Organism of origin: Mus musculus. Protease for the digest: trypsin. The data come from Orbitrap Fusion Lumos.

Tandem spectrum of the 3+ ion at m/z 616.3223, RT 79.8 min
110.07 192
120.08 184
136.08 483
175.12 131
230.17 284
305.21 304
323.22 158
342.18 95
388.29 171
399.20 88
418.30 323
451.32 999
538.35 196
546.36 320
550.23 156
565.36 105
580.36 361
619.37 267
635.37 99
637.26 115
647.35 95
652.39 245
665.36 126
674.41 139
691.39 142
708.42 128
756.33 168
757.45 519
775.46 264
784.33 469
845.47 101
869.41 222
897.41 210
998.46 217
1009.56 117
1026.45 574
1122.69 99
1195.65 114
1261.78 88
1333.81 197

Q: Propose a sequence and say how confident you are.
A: DRYDSFIELQEK[+304.2071] - 0.99

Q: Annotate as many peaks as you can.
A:
| m/z | ion |
|---|---|
| 451.32 | y1 |
| 580.36 | y2 |
| 708.42 | y3 |
| 550.23 | b4 |
| 637.26 | b5 |
| 784.33 | b6 |
| 897.41 | b7 |
| 1026.45 | b8 |
| 691.39 | y3-NH3 |
| 756.33 | a6 |
| 869.41 | a7 |
| 998.46 | a8 |
| 120.08 | F immonium |
| 136.08 | Y immonium |
| 305.21 | cleaved tag |

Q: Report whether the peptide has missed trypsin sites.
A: 1: after R2.

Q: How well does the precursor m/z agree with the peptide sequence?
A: Compared with the calculated m/z (616.3217), the error amounts to +0.9 ppm.

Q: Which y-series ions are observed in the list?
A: y1, y2 and y3.